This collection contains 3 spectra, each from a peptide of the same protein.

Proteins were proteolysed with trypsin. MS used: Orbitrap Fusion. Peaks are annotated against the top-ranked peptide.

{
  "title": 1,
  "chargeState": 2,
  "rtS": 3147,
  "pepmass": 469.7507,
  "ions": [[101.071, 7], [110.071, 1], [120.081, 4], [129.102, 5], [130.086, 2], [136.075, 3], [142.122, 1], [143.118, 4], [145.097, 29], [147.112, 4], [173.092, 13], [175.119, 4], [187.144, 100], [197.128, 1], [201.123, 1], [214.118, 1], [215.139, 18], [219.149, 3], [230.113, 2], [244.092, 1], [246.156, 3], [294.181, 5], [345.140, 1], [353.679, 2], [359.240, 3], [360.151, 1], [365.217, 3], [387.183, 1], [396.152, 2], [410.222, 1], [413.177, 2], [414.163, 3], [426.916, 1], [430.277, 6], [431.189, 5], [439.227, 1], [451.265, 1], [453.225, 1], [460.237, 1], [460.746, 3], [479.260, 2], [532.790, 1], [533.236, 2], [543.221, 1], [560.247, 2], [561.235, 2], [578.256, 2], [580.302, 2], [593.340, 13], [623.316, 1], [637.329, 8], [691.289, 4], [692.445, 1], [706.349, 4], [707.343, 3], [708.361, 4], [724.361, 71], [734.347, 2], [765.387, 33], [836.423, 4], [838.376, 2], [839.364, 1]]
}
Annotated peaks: F immonium at 120.081, y(1)-18 at 129.102, y(1)-17 at 130.086, y(1) at 147.112, a(2) at 187.144, b(2)-18 at 197.128, internal-LS at 201.123, b(2) at 215.139, y(2) at 294.181, y(7)-18(2+) at 353.679, internal-SGTN at 360.151, y(3) at 365.217, y(8)-18(2+) at 410.222, b(5) at 460.237, precursor-18(2+) at 460.746, y(4) at 479.260, y(5) at 580.302, y(6) at 637.329, y(7)-18 at 706.349, y(7) at 724.361
Best hit: TLSGTNAFK
Estimated probability: 99%
Further peaks fit a co-eluting peptide: TAGDYALAR [z=2] - b(2) at 173.092, y(1) at 175.119, b(3) at 230.113, y(2) at 246.156, b(4) at 345.140, y(3) at 359.240, y(4) at 430.277, y(5) at 593.340, y(6) at 708.361, y(7) at 765.387, y(8) at 836.423

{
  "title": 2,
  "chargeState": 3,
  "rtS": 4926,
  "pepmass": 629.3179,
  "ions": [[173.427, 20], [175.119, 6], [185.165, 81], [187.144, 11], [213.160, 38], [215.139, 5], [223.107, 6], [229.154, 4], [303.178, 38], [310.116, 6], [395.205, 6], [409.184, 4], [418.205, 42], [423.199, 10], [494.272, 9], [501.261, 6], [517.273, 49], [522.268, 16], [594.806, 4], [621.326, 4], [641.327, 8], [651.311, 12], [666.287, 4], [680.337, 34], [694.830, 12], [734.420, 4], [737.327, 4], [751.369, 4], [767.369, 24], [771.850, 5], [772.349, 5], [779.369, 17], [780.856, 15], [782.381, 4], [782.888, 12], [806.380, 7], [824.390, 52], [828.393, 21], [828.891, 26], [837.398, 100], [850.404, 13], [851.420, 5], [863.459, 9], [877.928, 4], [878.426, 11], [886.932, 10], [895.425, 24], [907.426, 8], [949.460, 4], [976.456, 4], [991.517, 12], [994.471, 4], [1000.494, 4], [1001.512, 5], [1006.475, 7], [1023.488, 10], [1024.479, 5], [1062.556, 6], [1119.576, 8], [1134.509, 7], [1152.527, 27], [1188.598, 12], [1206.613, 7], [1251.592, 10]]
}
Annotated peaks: y(1) at 175.119, a(2) at 185.165, b(2) at 213.160, y(3) at 303.178, internal-GDH at 310.116, internal-GDHV at 409.184, y(4) at 418.205, internal-LGDH at 423.199, y(5) at 517.273, b(12)-18(2+) at 594.806, y(6) at 680.337, y(13)(2+) at 694.830, b(7) at 734.420, y(7) at 767.369, y(15)-18(2+) at 771.850, y(15)-17(2+) at 772.349, y(15)(2+) at 780.856, y(8)-18 at 806.380, y(8) at 824.390, y(16)-18(2+) at 828.393, y(16)-17(2+) at 828.891, y(16)(2+) at 837.398, b(8) at 863.459, y(17)-18(2+) at 877.928, y(17)-17(2+) at 878.426, y(17)(2+) at 886.932, y(9) at 895.425, b(9) at 991.517, y(10) at 1023.488, b(10) at 1062.556, b(11) at 1119.576, y(11)-18 at 1134.509, y(11) at 1152.527, b(12)-18 at 1188.598, b(12) at 1206.613, y(12) at 1251.592
Best hit: LVLGDHVEQAGSYVDAGR
Estimated probability: 99%

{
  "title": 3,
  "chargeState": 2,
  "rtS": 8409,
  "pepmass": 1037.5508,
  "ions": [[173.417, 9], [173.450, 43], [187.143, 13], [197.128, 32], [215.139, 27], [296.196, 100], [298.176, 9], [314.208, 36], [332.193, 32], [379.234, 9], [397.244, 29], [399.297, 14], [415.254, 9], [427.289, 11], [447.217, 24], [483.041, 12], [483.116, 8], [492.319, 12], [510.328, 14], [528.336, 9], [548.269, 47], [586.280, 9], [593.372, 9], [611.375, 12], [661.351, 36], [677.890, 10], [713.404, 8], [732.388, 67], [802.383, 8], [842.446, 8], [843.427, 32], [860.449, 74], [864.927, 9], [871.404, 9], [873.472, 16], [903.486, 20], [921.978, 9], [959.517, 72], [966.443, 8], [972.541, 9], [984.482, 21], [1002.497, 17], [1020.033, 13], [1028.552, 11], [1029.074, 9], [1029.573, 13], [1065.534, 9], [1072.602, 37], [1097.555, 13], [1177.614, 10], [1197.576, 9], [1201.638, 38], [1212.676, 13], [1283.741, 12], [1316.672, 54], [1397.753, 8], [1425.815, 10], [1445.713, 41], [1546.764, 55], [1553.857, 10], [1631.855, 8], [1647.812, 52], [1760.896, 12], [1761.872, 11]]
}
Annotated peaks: a(2) at 187.143, b(2)-18 at 197.128, b(2) at 215.139, b(3)-18 at 296.196, b(3) at 314.208, y(3) at 332.193, a(4) at 399.297, internal-TVLT at 415.254, b(4) at 427.289, y(4) at 447.217, b(5)-18 at 510.328, b(5) at 528.336, y(5) at 548.269, b(6)-18 at 611.375, y(6) at 661.351, y(7) at 732.388, y(8)-18 at 842.446, y(8)-17 at 843.427, y(8) at 860.449, y(17)-17(2+) at 921.978, y(9) at 959.517, b(9)-18 at 984.482, b(9) at 1002.497, precursor-18(2+) at 1028.552, y(10) at 1072.602, y(11) at 1201.638, y(12) at 1316.672, y(13) at 1445.713, y(14) at 1546.764, y(15) at 1647.812, y(16) at 1760.896
Best hit: ITVLTTEDELVQALTDGQK
Estimated probability: 99%

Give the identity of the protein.
Alanine--tRNA ligase (alaS, A0ABV1DBA7, Enterocloster hominis).

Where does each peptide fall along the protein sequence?
TLSGTNAFK (387-395), ITVLTTEDELVQALTDGQK (474-492), LVLGDHVEQAGSYVDAGR (581-598).

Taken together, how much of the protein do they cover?
Coverage by residue: 46 of 882 (5%).